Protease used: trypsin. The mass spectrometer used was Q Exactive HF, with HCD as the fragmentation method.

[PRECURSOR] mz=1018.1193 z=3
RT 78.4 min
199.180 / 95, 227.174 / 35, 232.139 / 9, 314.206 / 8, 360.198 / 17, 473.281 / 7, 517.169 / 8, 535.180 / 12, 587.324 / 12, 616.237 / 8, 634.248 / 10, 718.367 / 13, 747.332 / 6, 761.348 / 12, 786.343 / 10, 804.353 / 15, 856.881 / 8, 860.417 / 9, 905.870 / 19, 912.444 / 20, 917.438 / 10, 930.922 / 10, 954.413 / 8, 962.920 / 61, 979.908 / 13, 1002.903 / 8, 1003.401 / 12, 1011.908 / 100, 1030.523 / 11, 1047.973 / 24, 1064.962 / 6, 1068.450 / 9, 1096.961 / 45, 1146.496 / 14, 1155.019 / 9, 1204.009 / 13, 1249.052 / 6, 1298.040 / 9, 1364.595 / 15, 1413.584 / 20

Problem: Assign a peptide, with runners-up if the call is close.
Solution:
1. LISGSGMDVGLPDGQM(ox)GNS(ph)EVGHMNLGAGR: 0.99

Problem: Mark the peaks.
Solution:
199.180 a2
227.174 b2
232.139 y2
314.206 b3
360.198 y4
473.281 y5
587.324 y6
718.367 y7
761.348 b8
856.881 y17-H3PO4++
860.417 b9
905.870 y17++
912.444 y9
917.438 b10
962.920 y19-H3PO4++
979.908 y19-CH4SO++
1002.903 y19-H2O++
1003.401 y19-NH3++
1011.908 y19++
1030.523 b11
1047.973 y21-H3PO4++
1064.962 y21-CH4SO++
1068.450 y20++
1096.961 y21++
1146.496 y22++
1155.019 y23-H3PO4++
1204.009 y23++
1249.052 y25-H3PO4++
1298.040 y25++
1364.595 y28-H3PO4++
1413.584 y28++

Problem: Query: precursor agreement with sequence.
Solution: m/z (calc) = 1018.1156; error = +3.6 ppm.